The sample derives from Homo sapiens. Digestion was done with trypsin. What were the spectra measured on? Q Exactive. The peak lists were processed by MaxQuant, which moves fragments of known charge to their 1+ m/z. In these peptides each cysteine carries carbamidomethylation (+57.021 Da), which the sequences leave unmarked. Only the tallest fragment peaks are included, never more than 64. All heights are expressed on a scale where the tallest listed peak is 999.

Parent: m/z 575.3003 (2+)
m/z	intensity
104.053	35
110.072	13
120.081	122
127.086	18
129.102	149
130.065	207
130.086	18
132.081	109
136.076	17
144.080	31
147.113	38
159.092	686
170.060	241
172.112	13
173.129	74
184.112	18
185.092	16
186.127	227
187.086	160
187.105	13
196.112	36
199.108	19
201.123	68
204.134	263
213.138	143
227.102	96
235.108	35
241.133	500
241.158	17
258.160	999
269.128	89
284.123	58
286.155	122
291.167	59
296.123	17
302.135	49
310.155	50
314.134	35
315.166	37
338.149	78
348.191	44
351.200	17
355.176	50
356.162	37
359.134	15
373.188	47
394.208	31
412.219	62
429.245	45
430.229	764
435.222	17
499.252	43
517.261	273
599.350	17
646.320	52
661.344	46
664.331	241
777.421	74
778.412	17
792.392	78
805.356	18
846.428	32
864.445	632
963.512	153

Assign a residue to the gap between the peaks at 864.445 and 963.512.
The separation is 99.067, consistent with valine (V) at residue mass 99.068.

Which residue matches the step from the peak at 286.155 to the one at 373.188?
The gap amounts to 87.033; the matching residue is serine (S) at residue mass 87.032.

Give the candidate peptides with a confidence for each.
WVSIFSPEGK - very strong

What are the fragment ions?
ion	m/z
imm(F)	120.081
y1-H2O	129.102
y1-NH3	130.086
y1	147.113
imm(W)	159.092
SI-CO internal	173.129
SP internal	185.092
y2-NH3	187.105
PE-CO internal	199.108
SI internal	201.123
y2	204.134
PE internal	227.102
FS internal	235.108
a2	258.160
PEG internal	284.123
b2	286.155
SPE-H2O internal	296.123
SPE internal	314.134
y3-H2O	315.166
SIF internal	348.191
b3-H2O	355.176
b3	373.188
y4-H2O	412.219
y4	430.229
SIFS internal	435.222
y5-H2O	499.252
y5	517.261
y6-H2O	646.320
y6	664.331
y7	777.421
y8-H2O	846.428
y8	864.445
y9	963.512

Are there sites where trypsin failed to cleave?
No.